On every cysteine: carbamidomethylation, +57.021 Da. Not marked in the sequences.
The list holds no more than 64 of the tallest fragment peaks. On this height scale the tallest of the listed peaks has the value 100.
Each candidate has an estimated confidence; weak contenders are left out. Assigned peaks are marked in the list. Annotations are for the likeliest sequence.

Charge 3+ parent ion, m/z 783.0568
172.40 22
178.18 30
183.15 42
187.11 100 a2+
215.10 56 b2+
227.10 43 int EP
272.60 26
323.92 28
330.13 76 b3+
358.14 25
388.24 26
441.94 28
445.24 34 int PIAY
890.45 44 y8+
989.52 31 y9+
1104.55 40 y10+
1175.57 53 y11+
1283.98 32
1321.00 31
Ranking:
1. DVDVGEPIAYIADVDDDLATIK 0.90
Molecular formula: C103H163N23O39; Calculated mass: 2346.1479 Da; Error: +0.3 ppm; Bonds covered: 6 of 21; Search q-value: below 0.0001; Source protein: Pyruvate dehydrogenase complex protein X component, mitochondrial (PDX1, P16451); Species: Saccharomyces cerevisiae

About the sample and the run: Sample origin: Saccharomyces cerevisiae. The sample: method: Orbitrap Fusion Lumos, C-terminal FLAG tag dataset. The protease here was trypsin.